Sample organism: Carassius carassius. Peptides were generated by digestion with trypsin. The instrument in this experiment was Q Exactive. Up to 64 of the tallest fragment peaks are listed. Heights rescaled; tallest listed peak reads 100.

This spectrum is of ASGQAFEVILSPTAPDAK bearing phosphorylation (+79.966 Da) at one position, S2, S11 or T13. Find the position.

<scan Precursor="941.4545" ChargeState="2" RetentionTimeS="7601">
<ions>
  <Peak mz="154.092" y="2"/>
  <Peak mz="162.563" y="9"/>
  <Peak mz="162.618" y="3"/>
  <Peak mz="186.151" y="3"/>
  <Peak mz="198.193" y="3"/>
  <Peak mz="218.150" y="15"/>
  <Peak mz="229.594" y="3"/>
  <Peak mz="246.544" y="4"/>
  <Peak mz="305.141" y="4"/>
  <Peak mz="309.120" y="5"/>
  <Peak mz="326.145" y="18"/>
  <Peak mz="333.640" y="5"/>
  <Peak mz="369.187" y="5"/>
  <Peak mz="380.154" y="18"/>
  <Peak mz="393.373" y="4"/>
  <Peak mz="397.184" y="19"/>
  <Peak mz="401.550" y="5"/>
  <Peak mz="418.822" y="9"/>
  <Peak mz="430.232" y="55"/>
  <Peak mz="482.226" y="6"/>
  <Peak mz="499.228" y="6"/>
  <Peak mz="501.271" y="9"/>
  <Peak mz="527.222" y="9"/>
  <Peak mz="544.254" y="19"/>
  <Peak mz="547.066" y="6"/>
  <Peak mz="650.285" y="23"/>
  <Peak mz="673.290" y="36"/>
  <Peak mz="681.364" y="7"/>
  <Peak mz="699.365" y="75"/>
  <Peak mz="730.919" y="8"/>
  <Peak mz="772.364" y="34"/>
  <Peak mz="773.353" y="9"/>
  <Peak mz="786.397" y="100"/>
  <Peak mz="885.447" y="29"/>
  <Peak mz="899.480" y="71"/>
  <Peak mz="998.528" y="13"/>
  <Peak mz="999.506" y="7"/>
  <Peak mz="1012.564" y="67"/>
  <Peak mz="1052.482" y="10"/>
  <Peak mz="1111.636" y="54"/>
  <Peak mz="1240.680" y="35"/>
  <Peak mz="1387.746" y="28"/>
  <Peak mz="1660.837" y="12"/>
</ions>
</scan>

The site that agrees with y8+ at 786.397, y9+ at 899.480 and y10+ at 1012.564 is S2 and not S11. When tested against y7+ at 699.365, y8+ at 786.397 and y9+ at 899.480, the placement at S2 holds and the placement at T13 does not. Localized to S2: AS(ph)GQAFEVILSPTAPDAK.

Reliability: almost certain
Peaks accounted for: y2+ = 218.150; b4-H3PO4+ = 326.145; b5-H3PO4+ = 397.184; y4+ = 430.232; internal-PTAPD = 482.226; y5+ = 501.271; b6-H3PO4+ = 544.254; b7-H3PO4+ = 673.290; y7-H2O+ = 681.364; y7+ = 699.365; b8-H3PO4+ = 772.364; y8+ = 786.397; b9-H3PO4+ = 885.447; y9+ = 899.480; b10-H3PO4+ = 998.528; y10+ = 1012.564; y11+ = 1111.636; y12+ = 1240.680; y13+ = 1387.746